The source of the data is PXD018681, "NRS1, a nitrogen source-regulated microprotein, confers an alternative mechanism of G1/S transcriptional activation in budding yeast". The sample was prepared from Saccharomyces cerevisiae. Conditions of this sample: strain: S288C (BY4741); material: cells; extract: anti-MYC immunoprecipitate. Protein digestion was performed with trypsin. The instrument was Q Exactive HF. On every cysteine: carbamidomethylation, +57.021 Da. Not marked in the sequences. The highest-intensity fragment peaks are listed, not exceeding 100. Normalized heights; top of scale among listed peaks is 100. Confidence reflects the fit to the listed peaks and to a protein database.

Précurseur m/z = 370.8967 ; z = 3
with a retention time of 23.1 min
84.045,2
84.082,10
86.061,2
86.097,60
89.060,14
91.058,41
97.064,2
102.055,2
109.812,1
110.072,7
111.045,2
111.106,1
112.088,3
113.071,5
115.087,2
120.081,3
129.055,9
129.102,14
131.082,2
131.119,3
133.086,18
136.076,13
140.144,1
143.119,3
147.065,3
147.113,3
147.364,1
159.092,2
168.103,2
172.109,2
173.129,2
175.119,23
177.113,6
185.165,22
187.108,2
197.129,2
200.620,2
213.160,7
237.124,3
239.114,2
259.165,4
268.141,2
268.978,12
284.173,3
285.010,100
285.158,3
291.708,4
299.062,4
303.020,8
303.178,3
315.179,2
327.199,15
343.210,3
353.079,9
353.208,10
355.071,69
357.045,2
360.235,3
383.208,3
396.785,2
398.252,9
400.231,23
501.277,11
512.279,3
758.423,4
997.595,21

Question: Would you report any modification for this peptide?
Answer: Nope.

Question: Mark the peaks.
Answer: 175.119 (y1); 303.178 (y2); 400.231 (y3); 200.620 (y3++); 501.277 (y4); 997.595 (y8); 398.252 (b3); 383.208 (y3-NH3); 84.045 (imm(Q-NH3)); 86.097 (imm(L/I)); 112.088 (imm(R-NH3))

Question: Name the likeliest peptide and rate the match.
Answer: IQRLVTPQR (prob. 99%)